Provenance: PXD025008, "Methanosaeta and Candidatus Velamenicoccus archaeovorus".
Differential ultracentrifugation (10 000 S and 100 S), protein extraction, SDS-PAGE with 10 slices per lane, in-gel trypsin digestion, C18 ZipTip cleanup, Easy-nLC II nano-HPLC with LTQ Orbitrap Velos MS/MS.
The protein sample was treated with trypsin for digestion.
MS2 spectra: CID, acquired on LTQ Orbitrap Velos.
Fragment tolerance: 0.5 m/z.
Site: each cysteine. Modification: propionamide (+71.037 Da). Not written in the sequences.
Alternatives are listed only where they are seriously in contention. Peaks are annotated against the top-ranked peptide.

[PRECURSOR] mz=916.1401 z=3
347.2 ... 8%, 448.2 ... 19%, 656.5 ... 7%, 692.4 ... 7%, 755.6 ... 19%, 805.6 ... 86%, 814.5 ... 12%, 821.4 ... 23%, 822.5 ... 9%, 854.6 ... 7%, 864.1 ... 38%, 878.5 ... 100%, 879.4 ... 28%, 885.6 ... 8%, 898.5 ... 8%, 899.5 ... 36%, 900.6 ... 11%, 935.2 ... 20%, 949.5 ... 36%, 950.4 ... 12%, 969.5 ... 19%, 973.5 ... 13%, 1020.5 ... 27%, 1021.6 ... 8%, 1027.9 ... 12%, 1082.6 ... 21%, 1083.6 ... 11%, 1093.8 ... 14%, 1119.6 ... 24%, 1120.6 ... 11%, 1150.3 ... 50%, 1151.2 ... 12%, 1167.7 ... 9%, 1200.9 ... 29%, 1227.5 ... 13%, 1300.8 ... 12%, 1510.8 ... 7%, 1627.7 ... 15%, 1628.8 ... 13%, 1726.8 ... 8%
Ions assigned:
347.2  y3 +AEK
448.2  y4 +T
692.4  y6 +MI
821.4  y7 +E
878.5  y8 +G
949.5  y9 +A
1020.5  y10 +A
1119.6  y11 +V
656.5  b6
969.5  b9 +VDV
1082.6  b10 +I
1627.7  b15
814.5  b15^2
1726.8  b16 +V
864.1  b16^2
899.5  b17^2 +A
935.2  b18^2 +A
1027.9  b20^2 +GE
1150.3  b22^2 +MI
1200.9  b23^2 +T
1300.8  b25^2 +AE
1510.8  b14-H2O
805.6  b15-H2O^2
1093.8  b21^2 or y21-H2O^2
822.5  y7 iso1
879.4  y8 iso1
950.4  y9 iso1
1021.6  y10 iso1
1083.6  b10 iso1
1120.6  y11 iso1
1628.8  b15 iso1
Peptide matches:
#1 VTLDNIVDVITDETVVAAGEMITAEK | highly likely, 90%
Formula: C118H200N28O44S; Monoisotopic mass: 2745.3994 Da; Mass error: -0.3 ppm; Bond coverage: 12 of 25; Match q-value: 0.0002; Residues the ladder does not order: V1-I6, V7-V9, T11-V15, M21-I22, A24-E25